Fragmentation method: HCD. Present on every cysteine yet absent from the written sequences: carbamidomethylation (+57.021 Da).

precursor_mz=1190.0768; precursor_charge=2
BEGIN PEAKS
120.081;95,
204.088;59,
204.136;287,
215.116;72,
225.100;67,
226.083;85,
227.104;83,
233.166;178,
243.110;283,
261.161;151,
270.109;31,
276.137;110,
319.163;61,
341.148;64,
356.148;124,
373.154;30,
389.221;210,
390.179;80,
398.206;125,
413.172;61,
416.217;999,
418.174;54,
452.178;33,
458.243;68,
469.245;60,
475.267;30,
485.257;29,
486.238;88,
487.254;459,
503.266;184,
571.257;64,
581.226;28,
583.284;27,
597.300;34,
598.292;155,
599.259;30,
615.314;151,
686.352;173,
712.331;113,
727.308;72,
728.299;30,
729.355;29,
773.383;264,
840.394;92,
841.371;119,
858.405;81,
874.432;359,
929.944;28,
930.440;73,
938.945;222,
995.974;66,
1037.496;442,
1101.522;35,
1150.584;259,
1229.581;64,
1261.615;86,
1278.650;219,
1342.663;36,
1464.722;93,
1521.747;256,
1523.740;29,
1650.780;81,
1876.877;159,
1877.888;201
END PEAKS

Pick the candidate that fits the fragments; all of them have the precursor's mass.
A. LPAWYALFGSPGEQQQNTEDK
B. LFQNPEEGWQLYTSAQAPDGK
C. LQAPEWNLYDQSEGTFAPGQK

LFQNPEEGWQLYTSAQAPDGK (B).

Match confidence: 99%
Fragment annotation: y4 at 416.217, y5 at 487.254, y10 at 1037.496, y9 at 874.432, y2 at 204.136, int. QN at 243.110, y8 at 773.383, y11 at 1150.584, y14 at 1521.747, y17^2 at 938.945, y12 at 1278.650, b3 at 389.221, y17+i at 1877.888, b4 at 503.266, a2 at 233.166, y7 at 686.352, y17 at 1876.877, y6-NH3 at 598.292, b2 at 261.161, y6 at 615.314, y4-H2O at 398.206, int. PEE at 356.148, b7-NH3 at 841.371, b6-NH3 at 712.331, int. FQ at 276.137, Imm-F at 120.081, y13 at 1464.722, b7-H2O at 840.394, b4-NH3 at 486.238, y12-NH3 at 1261.615, int. PE at 227.104, b7 at 858.405, y15 at 1650.780, int. FQN at 390.179, y17-NH3^2 at 930.440, int. QN-CO at 215.116, int. PEEGWQ at 727.308, y18^2 at 995.974, int. NPE at 341.148, int. PEEG at 413.172, y3 at 319.163, y5-H2O at 469.245, b11 at 1342.663, y6-H2O at 597.300, int. PDG at 270.109, int. EGW at 373.154, a4 at 475.267, b6 at 729.355, b4-H2O at 485.257, y17-H2O^2 at 929.944